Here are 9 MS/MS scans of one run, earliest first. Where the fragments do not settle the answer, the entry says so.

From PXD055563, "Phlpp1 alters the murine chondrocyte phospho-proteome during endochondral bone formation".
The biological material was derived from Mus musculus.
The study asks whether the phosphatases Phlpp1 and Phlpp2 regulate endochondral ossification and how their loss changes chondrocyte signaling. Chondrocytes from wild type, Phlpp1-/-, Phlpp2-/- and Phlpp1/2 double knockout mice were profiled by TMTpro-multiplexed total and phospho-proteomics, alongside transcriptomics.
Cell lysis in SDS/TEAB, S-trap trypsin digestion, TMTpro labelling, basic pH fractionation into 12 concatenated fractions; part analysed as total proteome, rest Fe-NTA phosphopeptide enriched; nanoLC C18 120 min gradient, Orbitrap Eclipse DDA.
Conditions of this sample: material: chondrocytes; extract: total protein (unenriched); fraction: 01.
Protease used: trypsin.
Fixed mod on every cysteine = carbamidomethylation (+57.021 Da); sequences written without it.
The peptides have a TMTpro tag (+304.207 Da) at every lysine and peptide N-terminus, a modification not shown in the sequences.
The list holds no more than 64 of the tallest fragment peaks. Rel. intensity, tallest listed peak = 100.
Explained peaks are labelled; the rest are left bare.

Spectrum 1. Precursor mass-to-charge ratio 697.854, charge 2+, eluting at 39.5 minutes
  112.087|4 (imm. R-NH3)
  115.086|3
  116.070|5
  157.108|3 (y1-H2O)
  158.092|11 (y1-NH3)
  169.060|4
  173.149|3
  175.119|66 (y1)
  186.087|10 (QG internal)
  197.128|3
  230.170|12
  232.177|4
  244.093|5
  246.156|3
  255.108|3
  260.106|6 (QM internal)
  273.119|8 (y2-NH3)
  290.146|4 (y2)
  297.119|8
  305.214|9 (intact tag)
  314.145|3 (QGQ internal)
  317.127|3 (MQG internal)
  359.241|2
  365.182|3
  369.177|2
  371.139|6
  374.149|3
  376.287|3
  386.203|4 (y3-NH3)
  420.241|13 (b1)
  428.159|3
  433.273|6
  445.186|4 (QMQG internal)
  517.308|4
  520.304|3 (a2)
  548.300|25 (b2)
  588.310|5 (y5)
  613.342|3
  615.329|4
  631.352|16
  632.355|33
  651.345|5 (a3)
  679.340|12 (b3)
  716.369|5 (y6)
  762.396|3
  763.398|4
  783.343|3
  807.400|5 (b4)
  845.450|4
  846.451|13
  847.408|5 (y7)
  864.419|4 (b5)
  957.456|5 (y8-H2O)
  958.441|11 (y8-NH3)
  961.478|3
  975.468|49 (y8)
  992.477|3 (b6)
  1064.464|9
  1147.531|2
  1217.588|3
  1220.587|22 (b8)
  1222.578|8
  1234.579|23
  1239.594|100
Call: DQMQGQLDR
Probability correct: 99%
Chemical formula: C50[13C]7H96N16[15N]2O20S
Monoisotopic mass: 1393.6945 Da
Organism: Mus musculus
Probable co-eluting peptide: QDVDNASLAR/2 at m/z 696.87, with 246.156 [y2] | 359.241 [y3] | 517.308 [y5] | 631.352 [y6] | 762.396 [b4] | 845.450 [y8]

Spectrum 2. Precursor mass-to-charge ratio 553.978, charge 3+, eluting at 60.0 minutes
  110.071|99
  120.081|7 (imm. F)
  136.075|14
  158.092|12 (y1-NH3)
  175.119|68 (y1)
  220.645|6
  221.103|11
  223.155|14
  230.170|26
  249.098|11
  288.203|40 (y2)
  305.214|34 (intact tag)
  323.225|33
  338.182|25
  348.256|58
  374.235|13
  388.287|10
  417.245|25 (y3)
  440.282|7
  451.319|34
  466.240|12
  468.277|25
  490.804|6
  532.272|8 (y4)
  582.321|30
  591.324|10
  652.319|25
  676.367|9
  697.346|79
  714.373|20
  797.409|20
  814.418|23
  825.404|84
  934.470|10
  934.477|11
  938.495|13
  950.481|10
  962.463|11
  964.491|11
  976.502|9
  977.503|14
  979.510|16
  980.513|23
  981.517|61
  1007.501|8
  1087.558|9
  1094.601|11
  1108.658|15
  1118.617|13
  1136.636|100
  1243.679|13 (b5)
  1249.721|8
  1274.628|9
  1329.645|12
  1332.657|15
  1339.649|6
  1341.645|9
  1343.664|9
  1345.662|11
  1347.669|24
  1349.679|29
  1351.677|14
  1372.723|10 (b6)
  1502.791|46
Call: FDKEDEIR
Probability correct: 90%
Chemical formula: C61[13C]14H120N14[15N]4O23
Monoisotopic mass: 1658.9125 Da
Organism: Mus musculus

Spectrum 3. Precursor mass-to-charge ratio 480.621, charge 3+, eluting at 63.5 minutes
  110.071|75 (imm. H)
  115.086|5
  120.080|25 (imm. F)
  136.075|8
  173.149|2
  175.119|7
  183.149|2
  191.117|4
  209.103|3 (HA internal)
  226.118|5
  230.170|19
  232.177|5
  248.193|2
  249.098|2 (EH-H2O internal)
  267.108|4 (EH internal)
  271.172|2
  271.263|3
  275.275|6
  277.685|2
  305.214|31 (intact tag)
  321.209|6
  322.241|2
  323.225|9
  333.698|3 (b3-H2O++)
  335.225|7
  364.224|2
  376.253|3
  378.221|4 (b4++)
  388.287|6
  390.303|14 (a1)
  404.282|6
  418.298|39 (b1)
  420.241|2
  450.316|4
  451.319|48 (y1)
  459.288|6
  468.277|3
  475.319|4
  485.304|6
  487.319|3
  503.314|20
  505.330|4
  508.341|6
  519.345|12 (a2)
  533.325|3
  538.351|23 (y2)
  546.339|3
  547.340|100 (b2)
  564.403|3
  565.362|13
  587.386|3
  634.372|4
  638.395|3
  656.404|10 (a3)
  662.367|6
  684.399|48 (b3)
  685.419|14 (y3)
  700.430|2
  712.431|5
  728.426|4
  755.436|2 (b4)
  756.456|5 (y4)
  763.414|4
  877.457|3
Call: LEHAFSK
Probability correct: 99%
Chemical formula: C54[13C]14H108N12[15N]4O17
Monoisotopic mass: 1438.8429 Da

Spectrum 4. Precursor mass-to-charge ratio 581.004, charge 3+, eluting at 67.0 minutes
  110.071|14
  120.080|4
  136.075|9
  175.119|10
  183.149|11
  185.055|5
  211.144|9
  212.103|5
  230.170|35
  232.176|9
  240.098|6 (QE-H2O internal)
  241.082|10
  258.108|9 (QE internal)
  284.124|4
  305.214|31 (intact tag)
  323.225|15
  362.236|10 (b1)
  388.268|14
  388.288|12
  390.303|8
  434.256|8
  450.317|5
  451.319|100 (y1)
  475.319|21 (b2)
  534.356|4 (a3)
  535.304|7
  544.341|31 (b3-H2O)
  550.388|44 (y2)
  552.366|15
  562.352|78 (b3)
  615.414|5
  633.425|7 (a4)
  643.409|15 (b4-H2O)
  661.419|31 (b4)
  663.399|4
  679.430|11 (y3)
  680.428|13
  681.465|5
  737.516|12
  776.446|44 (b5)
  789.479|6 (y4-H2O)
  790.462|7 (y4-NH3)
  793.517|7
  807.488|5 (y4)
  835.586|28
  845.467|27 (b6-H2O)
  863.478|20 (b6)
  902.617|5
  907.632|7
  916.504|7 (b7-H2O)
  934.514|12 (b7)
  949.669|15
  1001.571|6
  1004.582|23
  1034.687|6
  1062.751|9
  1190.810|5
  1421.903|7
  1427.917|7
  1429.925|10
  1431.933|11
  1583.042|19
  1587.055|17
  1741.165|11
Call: GLSVDSAQEVK
Probability correct: 99%
Chemical formula: C63[13C]14H131N15[15N]4O25
Monoisotopic mass: 1739.9915 Da
Organism: Mus musculus
Probable co-eluting peptide: KVLIQTK/3 at m/z 581.40, with 552.366 [y2] | 680.428 [y3] | 949.669 [b3] | 1062.751 [b4] | 1190.810 [b5]

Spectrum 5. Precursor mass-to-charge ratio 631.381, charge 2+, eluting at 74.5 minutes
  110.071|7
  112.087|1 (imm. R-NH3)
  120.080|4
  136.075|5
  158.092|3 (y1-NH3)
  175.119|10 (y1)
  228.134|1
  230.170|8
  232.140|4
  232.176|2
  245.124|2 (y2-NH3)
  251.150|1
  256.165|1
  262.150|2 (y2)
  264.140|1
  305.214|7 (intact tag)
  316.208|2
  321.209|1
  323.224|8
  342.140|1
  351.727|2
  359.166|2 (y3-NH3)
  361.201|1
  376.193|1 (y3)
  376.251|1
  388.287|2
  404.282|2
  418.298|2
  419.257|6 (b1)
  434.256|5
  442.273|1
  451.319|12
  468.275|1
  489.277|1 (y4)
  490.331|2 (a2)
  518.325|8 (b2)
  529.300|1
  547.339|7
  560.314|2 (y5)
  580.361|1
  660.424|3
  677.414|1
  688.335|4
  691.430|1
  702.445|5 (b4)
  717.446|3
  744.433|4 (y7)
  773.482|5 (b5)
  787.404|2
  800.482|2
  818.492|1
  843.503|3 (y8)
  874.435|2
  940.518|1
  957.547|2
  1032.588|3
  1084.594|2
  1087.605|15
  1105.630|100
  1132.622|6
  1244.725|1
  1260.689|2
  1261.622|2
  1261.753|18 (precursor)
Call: NVIAALNSR
Probability correct: 99%
Chemical formula: C48[13C]7H97N15[15N]2O16
Monoisotopic mass: 1260.7475 Da
Organism: Mus musculus

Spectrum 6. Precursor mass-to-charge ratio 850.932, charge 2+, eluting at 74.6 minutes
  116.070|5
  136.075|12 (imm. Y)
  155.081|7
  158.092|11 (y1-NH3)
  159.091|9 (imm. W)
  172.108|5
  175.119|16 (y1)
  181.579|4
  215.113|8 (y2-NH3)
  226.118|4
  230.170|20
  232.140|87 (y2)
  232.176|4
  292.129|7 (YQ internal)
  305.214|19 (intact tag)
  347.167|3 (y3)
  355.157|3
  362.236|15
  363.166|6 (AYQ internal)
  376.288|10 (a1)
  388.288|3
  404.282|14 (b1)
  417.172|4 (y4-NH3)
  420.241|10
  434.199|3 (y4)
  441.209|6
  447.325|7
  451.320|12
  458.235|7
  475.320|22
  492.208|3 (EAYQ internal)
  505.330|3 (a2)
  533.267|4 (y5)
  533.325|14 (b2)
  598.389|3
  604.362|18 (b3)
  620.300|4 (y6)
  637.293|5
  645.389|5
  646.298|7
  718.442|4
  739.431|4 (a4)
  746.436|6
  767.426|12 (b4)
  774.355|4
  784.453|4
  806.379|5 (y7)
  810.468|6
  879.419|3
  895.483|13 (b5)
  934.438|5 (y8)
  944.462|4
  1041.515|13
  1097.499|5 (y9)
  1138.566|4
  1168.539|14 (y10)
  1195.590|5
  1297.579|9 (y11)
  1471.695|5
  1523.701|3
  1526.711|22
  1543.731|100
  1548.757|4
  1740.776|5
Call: VEAYQWSVSDGR
Probability correct: 99%
Chemical formula: C69[13C]7H114N18[15N]2O24
Monoisotopic mass: 1699.8490 Da
Organism: Mus musculus

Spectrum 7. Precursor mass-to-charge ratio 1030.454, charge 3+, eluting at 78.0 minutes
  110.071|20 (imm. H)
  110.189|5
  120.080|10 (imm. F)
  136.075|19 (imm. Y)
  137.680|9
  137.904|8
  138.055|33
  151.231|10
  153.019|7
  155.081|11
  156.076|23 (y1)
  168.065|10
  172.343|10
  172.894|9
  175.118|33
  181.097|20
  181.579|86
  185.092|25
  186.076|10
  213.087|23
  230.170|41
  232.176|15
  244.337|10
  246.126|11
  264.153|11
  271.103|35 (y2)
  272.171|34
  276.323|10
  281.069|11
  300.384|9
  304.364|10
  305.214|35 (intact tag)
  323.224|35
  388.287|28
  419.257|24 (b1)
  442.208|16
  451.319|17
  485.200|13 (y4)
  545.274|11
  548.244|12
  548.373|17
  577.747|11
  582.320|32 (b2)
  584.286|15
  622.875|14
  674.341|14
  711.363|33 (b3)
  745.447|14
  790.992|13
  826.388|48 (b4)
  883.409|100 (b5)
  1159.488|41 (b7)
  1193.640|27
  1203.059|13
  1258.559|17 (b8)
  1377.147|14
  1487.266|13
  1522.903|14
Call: NYEDGM(+15.99)EVETTPTVAGQFEDADVDH
Probability correct: 90%
Chemical formula: C124[13C]7H194N30[15N]2O52S
Monoisotopic mass: 3088.3416 Da
Organism: Mus musculus

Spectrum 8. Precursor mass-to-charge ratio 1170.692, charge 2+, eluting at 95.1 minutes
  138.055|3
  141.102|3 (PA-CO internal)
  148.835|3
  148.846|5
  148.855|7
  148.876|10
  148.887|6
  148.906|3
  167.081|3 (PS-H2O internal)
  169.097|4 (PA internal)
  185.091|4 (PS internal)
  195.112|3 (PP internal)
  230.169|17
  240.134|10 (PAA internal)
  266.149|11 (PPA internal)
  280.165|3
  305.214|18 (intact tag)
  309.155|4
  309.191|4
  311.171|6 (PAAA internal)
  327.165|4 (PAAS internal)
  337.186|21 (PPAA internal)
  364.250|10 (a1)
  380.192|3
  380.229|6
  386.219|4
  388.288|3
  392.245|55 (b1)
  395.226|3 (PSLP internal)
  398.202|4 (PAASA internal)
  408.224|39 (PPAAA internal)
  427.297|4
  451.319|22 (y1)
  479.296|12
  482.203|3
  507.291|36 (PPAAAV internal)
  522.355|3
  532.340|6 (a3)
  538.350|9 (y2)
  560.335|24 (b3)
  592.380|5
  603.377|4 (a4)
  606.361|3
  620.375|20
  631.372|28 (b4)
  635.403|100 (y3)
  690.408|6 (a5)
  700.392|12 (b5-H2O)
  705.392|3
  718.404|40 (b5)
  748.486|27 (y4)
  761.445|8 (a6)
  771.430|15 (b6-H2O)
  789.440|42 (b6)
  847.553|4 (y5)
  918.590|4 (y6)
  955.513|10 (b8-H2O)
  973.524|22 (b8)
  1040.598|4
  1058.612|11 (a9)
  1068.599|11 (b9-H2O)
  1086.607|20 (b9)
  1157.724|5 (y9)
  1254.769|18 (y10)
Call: SPAASAPSLPPAAAVLPSK
Probability correct: 99%
Chemical formula: C94[13C]14H180N22[15N]4O30
Monoisotopic mass: 2339.3710 Da
Organism: Mus musculus

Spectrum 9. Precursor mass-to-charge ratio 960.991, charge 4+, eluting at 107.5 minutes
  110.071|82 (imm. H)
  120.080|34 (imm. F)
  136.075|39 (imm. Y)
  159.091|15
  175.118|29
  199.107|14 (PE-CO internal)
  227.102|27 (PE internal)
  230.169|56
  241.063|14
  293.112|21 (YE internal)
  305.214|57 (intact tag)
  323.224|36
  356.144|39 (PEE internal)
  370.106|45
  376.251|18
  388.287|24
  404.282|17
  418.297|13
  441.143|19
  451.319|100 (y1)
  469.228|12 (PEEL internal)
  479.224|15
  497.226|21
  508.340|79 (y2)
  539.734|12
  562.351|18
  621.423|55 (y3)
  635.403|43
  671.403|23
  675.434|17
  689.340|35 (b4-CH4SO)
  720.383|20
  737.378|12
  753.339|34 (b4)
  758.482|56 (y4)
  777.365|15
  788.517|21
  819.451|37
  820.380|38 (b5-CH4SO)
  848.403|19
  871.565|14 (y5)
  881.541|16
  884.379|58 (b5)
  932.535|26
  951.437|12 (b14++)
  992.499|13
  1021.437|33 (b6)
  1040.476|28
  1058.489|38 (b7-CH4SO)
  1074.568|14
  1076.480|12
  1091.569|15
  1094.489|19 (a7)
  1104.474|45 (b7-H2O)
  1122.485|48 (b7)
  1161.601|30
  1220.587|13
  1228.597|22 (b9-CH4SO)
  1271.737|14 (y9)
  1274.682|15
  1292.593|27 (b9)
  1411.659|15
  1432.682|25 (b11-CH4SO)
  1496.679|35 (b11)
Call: M(+15.99)GEDMHTIGFGIYEVPEELTGQTNIHLGK
Probability correct: 80%
Other candidates: MGEDM(+15.99)HTIGFGIYEVPEELTGQTNIHLGK, probability 5%
The fragments leave the site open.